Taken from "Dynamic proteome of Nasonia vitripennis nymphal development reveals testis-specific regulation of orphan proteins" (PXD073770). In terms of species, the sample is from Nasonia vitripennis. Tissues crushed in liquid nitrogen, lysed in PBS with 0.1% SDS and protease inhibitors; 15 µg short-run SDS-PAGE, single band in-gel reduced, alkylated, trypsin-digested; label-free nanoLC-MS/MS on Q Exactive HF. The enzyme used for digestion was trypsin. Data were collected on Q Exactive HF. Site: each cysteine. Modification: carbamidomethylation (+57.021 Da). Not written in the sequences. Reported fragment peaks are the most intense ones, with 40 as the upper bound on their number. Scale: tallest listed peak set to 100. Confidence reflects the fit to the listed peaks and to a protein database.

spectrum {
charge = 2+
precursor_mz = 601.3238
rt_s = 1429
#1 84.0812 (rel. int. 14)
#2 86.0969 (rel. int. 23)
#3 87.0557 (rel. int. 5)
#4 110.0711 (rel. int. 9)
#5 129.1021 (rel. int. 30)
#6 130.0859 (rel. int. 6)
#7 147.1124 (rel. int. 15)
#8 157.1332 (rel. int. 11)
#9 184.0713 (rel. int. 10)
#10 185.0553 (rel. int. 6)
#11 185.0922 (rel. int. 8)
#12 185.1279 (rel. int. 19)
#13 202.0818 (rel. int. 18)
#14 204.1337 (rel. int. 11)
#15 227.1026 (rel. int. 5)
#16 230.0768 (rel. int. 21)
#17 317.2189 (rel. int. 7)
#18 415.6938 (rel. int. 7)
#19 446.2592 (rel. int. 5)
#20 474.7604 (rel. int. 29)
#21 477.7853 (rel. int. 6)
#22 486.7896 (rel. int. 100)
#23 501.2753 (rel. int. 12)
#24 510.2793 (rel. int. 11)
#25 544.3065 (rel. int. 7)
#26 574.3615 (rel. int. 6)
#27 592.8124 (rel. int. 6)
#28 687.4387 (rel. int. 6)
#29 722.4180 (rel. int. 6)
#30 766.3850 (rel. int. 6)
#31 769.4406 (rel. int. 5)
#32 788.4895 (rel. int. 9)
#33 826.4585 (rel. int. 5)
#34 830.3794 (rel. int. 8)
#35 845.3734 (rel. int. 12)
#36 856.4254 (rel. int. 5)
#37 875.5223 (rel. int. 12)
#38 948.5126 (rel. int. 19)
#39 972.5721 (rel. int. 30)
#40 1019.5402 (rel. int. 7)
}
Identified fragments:
mz,ion
84.0812,imm. K-NH3
86.0969,imm. L/I
87.0557,a1
129.1021,y1-H2O
130.0859,y1-NH3
147.1124,y1
185.0922,PS internal
202.0818,a2
204.1337,y2
230.0768,b2
317.2189,y3
446.2592,y4
477.7853,y9-H2O++
486.7896,y9++
544.3065,y10++
574.3615,y5
592.8124,precursor-NH3++
687.4387,y6
788.4895,y7
875.5223,y8
972.5721,y9
Call: NDPSTIKELGK (near certain)
PTMs: none | Molecular formula: C51H88N14O19 | Theoretical neutral mass: 1200.6350 Da | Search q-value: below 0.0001 | Protein: Uncharacterized protein (100114100, A0A7M7M7X9) | Position in protein: 167-177 | Protein's organism: Nasonia vitripennis | Neutral mass: 1200.633 Da